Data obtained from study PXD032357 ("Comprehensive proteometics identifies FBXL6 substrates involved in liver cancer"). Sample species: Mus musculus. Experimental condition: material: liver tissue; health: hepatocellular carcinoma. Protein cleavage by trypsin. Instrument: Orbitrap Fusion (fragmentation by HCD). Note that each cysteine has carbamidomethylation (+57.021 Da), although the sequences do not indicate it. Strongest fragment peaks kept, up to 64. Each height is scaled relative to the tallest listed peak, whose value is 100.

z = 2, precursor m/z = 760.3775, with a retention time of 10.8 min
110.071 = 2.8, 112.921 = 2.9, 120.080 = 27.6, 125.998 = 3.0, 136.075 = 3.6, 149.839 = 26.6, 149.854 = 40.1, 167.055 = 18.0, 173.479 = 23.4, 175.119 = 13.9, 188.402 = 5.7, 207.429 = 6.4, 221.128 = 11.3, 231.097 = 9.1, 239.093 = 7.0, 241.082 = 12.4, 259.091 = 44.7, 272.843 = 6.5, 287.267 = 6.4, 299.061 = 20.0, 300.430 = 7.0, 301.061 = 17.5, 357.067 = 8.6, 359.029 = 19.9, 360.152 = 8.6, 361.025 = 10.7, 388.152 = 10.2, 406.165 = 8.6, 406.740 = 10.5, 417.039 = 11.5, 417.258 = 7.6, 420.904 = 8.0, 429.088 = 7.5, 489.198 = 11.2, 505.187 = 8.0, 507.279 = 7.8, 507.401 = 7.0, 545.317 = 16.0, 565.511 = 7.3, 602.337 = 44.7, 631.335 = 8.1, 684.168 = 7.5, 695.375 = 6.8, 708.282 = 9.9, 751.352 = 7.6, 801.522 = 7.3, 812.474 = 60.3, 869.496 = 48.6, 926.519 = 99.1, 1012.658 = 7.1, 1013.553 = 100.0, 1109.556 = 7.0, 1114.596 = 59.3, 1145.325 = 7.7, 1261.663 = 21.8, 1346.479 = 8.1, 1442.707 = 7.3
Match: EEFTSGGPLGQK[+114.0429]R
Est. probability: 0.99
PTMs: a diglycine remnant of ubiquitin on K12
Molecular formula: C64H102N20O23
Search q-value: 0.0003
Source protein: Platelet-activating factor acetylhydrolase IB subunit beta (Pafah1b1, P63005)
Residues the ladder does not order: P8-L9
Peak annotations: immonium F = 120.080, y1+ = 175.119, a2+ = 231.097, b2-H2O+ = 241.082, b2+ = 259.091, b3-H2O+ = 388.152, b3+ = 406.165, y6++ = 406.740, y2+ = 417.258, b4-H2O+ = 489.198, y9++ = 507.279, y3+ = 545.317, y4+ = 602.337, y11++ = 631.335, b7+ = 708.282, y6+ = 812.474, y7+ = 869.496, y8+ = 926.519, y9+ = 1013.553, y10+ = 1114.596, y11+ = 1261.663